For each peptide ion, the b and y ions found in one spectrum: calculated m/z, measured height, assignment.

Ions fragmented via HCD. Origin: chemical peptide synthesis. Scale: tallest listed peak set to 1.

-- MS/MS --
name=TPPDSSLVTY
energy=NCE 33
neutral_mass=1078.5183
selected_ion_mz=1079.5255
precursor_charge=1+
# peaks
    199.108|0.688 b(2)
    283.129|0.116 y(2)
    296.160|0.089 b(3)
    411.187|0.281 b(4)
    498.219|0.273 b(5)
    585.251|0.255 b(6)
    698.336|0.739 b(7)
    797.404|1.000 b(8)
    881.425|0.118 y(8)
    898.452|0.152 b(9)
    978.478|0.894 y(9)

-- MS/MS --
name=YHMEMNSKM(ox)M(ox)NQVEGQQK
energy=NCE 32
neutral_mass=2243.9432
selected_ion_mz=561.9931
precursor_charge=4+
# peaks
    147.113|0.203 y(1)
    275.171|0.148 y(2)
    301.130|0.407 b(2)
    432.170|0.126 b(3)
    460.251|0.364 y(4)
    477.184|0.185 b(11)^3+
    511.215|0.044 b(8)^2+
    519.870|0.061 b(12)^3+
    561.213|0.233 b(4)
    589.294|1.000 y(5)
    658.251|0.124 b(10)^2+
    688.362|0.391 y(6)
    692.253|0.118 b(5)
    715.272|0.182 b(11)^2+

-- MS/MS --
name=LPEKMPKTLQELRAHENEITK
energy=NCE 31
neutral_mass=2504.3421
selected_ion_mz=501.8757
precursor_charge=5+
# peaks
    147.113|0.169 y(1)
    211.144|0.036 b(2)
    248.160|0.174 y(2)
    340.187|0.015 b(3)
    361.245|0.057 y(3)
    367.190|0.009 y(6)^2+
    404.223|0.100 y(10)^3+
    463.262|0.041 b(8)^2+
    470.267|0.012 b(12)^3+
    471.238|0.009 y(8)^2+
    489.923|0.021 y(12)^3+
    490.287|0.041 y(4)
    527.618|0.039 y(13)^3+
    545.980|0.009 b(14)^3+
    549.289|0.021 y(9)^2+
    561.300|0.060 y(14)^3+
    591.666|0.022 b(15)^3+
    599.322|1.000 b(5)
    603.999|0.038 y(15)^3+
    604.330|0.085 y(5)
    605.831|0.089 y(10)^2+
    636.350|0.157 y(16)^3+
    648.355|0.015 b(11)^2+
    670.352|0.073 y(11)^2+
    672.695|0.031 b(17)^3+
    680.030|0.091 y(17)^3+
    696.375|0.012 b(6)
    715.709|0.051 b(18)^3+
    722.728|0.098 y(18)^3+
    733.373|0.022 y(6)
    734.381|0.144 y(12)^2+
    765.742|0.075 y(19)^3+
    782.948|0.010 b(13)^2+
    790.923|0.062 y(13)^2+
    841.447|0.094 y(14)^2+
    905.495|0.021 y(15)^2+
    954.021|0.085 y(16)^2+
    1019.541|0.013 y(17)^2+

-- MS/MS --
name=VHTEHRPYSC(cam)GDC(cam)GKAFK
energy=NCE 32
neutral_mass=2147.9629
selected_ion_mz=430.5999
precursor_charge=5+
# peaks
    147.113|1.000 y(1)
    237.135|0.702 b(2)
    275.671|0.111 y(5)^2+
    294.181|0.388 y(2)
    338.182|0.146 b(3)
    348.153|0.076 y(9)^3+
    355.686|0.628 y(6)^2+
    365.218|0.448 y(3)
    369.849|0.073 b(9)^3+
    380.696|0.167 b(6)^2+
    413.200|0.258 y(7)^2+
    429.222|0.100 b(7)^2+
    441.711|0.440 y(8)^2+
    510.754|0.262 b(8)^2+
    521.726|0.155 y(9)^2+
    550.335|0.356 y(5)
    554.270|0.298 b(9)^2+
    561.589|0.117 y(14)^3+
    565.242|0.136 y(10)^2+
    604.284|0.068 b(5)
    638.286|0.139 y(16)^3+
    662.796|0.080 b(11)^2+
    710.365|0.308 y(6)
    720.310|0.118 b(12)^2+
    760.385|0.086 b(6)
    825.392|0.102 y(7)
    882.414|0.109 y(8)

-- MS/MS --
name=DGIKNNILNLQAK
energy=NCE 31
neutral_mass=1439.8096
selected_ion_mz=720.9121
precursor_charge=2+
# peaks
    147.113|0.414 y(1)
    173.056|0.024 b(2)
    218.150|0.567 y(2)
    286.140|0.124 b(3)
    346.208|0.312 y(3)
    378.206|0.034 b(7)^2+
    414.235|0.043 b(4)
    434.748|0.047 b(8)^2+
    459.293|0.293 y(4)
    491.769|0.162 b(9)^2+
    528.278|0.210 b(5)
    548.311|0.128 b(10)^2+
    573.336|0.466 y(5)
    578.346|0.839 y(10)^2+
    634.888|0.102 y(11)^2+
    642.321|0.170 b(6)
    663.399|0.588 y(12)^2+
    686.420|0.640 y(6)
    755.405|0.312 b(7)
    799.504|0.242 y(7)
    868.489|0.177 b(8)
    913.547|0.381 y(8)
    982.532|0.213 b(9)
    1027.589|1.000 y(9)
    1095.616|0.110 b(10)
    1155.684|0.317 y(10)
    1223.674|0.075 b(11)
    1294.711|0.077 b(12)

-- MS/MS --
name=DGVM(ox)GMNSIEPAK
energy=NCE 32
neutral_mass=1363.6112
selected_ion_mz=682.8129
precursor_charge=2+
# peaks
    147.113|0.162 y(1)
    173.056|0.077 b(2)
    218.150|0.113 y(2)
    272.124|0.462 b(3)
    315.203|1.000 y(3)
    419.159|0.085 b(4)
    444.245|0.226 y(4)
    476.181|0.027 b(5)
    547.254|0.129 y(10)^2+
    557.329|0.064 y(5)
    596.789|0.014 y(11)^2+
    607.221|0.029 b(6)
    644.361|0.156 y(6)
    721.264|0.022 b(7)
    758.404|0.289 y(7)
    808.296|0.021 b(8)
    889.445|0.114 y(8)
    921.380|0.008 b(9)
    946.466|0.548 y(9)
    1093.502|0.302 y(10)

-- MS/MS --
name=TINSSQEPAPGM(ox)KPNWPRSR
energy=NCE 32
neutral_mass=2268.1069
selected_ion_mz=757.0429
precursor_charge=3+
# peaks
    215.139|0.258 b(2)
    329.182|0.088 b(3)
    416.214|0.036 b(4)
    456.744|0.071 y(7)^2+
    671.346|0.215 y(11)^2+
    706.864|0.058 y(12)^2+
    755.391|1.000 y(13)^2+
    819.912|0.233 y(14)^2+
    883.941|0.227 y(15)^2+
    927.457|0.205 y(16)^2+
    970.973|0.177 y(17)^2+
    1027.995|0.496 y(18)^2+

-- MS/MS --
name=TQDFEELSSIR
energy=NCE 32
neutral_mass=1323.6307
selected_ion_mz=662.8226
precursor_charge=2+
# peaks
    175.119|0.133 y(1)
    230.114|0.552 b(2)
    288.203|0.033 y(2)
    345.140|0.366 b(3)
    375.235|0.099 y(3)
    462.267|0.284 y(4)
    490.756|0.004 y(8)^2+
    492.209|0.030 b(4)
    575.351|0.295 y(5)
    612.299|0.007 y(10)^2+
    621.251|0.017 b(5)
    704.394|0.382 y(6)
    750.294|0.009 b(6)
    833.436|0.401 y(7)
    863.378|0.003 b(7)
    980.505|0.406 y(8)
    1095.532|1.000 y(9)
    1223.590|0.013 y(10)

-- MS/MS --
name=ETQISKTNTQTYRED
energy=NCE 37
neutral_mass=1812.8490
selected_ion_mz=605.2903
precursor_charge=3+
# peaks
    134.045|0.040 y(1)
    231.098|0.071 b(2)
    263.087|0.015 y(2)
    342.153|0.074 y(5)^2+
    359.156|0.090 b(3)
    419.188|0.203 y(3)
    472.240|0.017 b(4)
    564.252|0.024 y(9)^2+
    582.252|0.431 y(4)
    628.299|0.211 y(10)^2+
    671.815|0.364 y(11)^2+
    683.299|1.000 y(5)
    728.357|0.133 y(12)^2+
    792.387|0.036 y(13)^2+
    811.358|0.345 y(6)
    912.406|0.268 y(7)
    1026.449|0.321 y(8)
    1127.496|0.546 y(9)
    1255.591|0.047 y(10)
    1342.623|0.106 y(11)

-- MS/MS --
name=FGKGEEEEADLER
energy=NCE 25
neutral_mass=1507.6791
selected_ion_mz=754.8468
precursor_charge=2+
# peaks
    175.119|0.316 y(1)
    333.192|0.258 b(3)
    417.246|0.271 y(3)
    519.256|0.261 b(5)
    648.299|0.173 b(6)
    652.802|1.000 y(11)^2+
    681.313|0.471 y(12)^2+
    732.352|0.287 y(6)
    861.395|0.263 y(7)
    906.384|0.142 b(8)
    990.437|0.241 y(8)
    1092.448|0.184 b(10)
    1176.501|0.980 y(10)
    1334.575|0.200 b(12)

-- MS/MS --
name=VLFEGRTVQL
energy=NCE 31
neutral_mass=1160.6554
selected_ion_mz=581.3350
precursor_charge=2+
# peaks
    132.102|0.045 y(1)
    213.160|0.256 b(2)
    260.160|0.030 y(2)
    360.228|0.032 b(3)
    673.399|0.244 y(6)
    702.393|0.013 b(6)
    802.442|0.250 y(7)
    803.441|0.124 b(7)
    902.509|0.091 b(8)
    949.510|1.000 y(8)
    1030.568|0.030 b(9)
    1062.594|0.079 y(9)

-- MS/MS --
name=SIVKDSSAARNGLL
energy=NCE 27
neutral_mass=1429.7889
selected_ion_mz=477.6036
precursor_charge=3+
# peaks
    132.102|0.890 y(1)
    201.123|0.596 b(2)
    245.186|0.032 y(2)
    300.192|0.092 b(3)
    508.280|0.047 b(10)^2+
    543.314|0.077 b(5)
    565.302|0.059 b(11)^2+
    566.309|0.122 y(11)^2+
    572.352|0.084 y(5)
    593.812|1.000 b(12)^2+
    615.844|0.519 y(12)^2+
    643.389|0.289 y(6)
    650.354|0.773 b(13)^2+
    714.426|0.115 y(7)
    717.378|0.042 b(7)
    888.490|0.052 y(9)
    1003.517|0.115 y(10)

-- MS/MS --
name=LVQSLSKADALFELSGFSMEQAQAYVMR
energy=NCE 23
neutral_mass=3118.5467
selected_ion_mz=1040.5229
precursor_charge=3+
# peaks
    175.119|0.487 y(1)
    213.160|0.112 b(2)
    306.159|0.688 y(2)
    341.218|0.182 b(3)
    405.228|0.829 y(3)
    428.250|0.086 b(4)
    507.285|0.075 b(10)^2+
    541.334|0.140 b(5)
    563.827|0.139 b(11)^2+
    568.291|0.940 y(4)
    628.366|0.106 b(6)
    637.361|0.217 b(12)^2+
    639.328|0.860 y(5)
    701.882|0.769 b(13)^2+
    730.837|0.084 y(12)^2+
    758.424|0.358 b(14)^2+
    759.347|0.082 y(13)^2+
    767.387|0.680 y(6)
    801.940|0.121 b(15)^2+
    802.863|0.137 y(14)^2+
    830.451|0.170 b(16)^2+
    838.424|0.725 y(7)
    903.985|0.091 b(17)^2+
    942.525|0.151 b(9)
    947.501|0.130 b(18)^2+
    966.483|0.589 y(8)
    1013.563|0.284 b(10)
    1077.543|0.109 b(20)^2+
    1095.525|0.875 y(9)
    1126.647|0.554 b(11)
    1177.091|0.177 b(22)^2+
    1226.566|0.803 y(10)
    1273.715|0.215 b(12)
    1276.639|0.198 b(24)^2+
    1313.598|1.000 y(11)
    1390.175|0.104 y(25)^2+
    1402.758|0.403 b(13)
    1460.666|0.345 y(12)
    1515.842|0.191 b(14)
    1517.688|0.417 y(13)
    1602.874|0.130 b(15)
    1604.720|0.368 y(14)
    1659.895|0.097 b(16)
    1717.804|0.081 y(15)